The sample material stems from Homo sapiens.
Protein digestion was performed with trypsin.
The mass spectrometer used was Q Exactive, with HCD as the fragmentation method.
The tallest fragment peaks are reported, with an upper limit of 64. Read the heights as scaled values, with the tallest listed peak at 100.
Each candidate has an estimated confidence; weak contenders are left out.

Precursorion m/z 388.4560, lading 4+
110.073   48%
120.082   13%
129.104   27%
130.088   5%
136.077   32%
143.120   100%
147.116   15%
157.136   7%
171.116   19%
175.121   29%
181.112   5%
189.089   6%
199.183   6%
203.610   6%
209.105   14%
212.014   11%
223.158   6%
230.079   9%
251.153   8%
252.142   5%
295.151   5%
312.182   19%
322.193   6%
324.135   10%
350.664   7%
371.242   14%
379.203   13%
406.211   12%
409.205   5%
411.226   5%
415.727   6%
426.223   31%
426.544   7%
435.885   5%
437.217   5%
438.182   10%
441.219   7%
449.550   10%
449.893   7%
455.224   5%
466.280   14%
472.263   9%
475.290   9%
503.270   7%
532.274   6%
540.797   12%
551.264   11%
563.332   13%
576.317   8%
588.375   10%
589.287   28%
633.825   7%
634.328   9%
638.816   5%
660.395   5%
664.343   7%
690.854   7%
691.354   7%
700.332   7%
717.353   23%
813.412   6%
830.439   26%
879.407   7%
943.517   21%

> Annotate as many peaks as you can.
110.073 → Imm-H
136.077 → Imm-Y
143.120 → a2
171.116 → b2
175.121 → y1
181.112 → AH-28 internal
209.105 → AH internal
223.158 → HL-28 internal
230.079 → ND internal
251.153 → HL internal
295.151 → y4(2+)
312.182 → y2
322.193 → AHL internal
324.135 → DAH internal
350.664 → y5-17(2+)
409.205 → y3-17
415.727 → y6(2+)
426.223 → y3
437.217 → DAHL internal
438.182 → NDAH internal
472.263 → y7(2+)
532.274 → y8-17(2+)
540.797 → y8(2+)
576.317 → y9(2+)
589.287 → y4
633.825 → y10(2+)
634.328 → y10(2+) M+1
690.854 → y11(2+)
691.354 → y11(2+) M+1
700.332 → y5-17
717.353 → y5
813.412 → y6-17
830.439 → y6
943.517 → y7

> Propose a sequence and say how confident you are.
AVNDAHLLQYNHR
Certainty: secure

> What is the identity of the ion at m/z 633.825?
The peak at m/z 633.825 comes from y10(2+), that is, the last 10 residues (DAHLLQYNHR), charge 2+.

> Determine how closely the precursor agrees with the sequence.
m/z (calc) = 388.4510; error = +12.8 ppm.